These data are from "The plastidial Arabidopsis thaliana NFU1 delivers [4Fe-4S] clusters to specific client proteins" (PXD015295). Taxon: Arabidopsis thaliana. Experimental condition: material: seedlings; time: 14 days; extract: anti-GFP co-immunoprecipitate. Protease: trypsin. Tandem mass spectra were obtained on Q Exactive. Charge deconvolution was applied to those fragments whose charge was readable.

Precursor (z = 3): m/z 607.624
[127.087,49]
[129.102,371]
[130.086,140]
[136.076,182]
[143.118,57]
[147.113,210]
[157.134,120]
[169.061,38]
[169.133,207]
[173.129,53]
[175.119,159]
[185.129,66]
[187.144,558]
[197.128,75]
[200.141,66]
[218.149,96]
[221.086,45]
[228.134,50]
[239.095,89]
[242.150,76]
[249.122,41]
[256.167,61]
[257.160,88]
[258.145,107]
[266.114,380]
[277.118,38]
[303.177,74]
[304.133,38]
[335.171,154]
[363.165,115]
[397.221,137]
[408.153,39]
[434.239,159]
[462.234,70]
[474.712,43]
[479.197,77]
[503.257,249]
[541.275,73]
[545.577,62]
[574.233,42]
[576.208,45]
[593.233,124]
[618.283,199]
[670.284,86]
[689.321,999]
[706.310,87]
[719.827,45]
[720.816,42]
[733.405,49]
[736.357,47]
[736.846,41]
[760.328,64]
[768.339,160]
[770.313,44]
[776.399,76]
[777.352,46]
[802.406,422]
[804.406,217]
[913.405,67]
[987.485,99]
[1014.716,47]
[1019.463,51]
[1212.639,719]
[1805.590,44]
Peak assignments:
175.119: y1
303.177: y2
503.257: y4
618.283: y5
689.321: y6
802.406: y7
987.485: y9
257.160: b2
408.153: b3
479.197: b4
593.233: b5
706.310: b6
474.712: b8^2+
1019.463: b9
576.208: b5-17
256.167: internal-AIA
Peptide call: KQC[+47.9847]ANLQNAIADAEQR 90%
Chemical formula: C71H121N25O29S; Theoretical neutral mass: 1819.8483 Da; Intensity explained: 33%; Cleavages seen: 13 of 15; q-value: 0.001; Protein: Keratin, type II cytoskeletal 5 (KRT5, P13647); Taxon: Homo sapiens; Observed mass: 1819.850 Da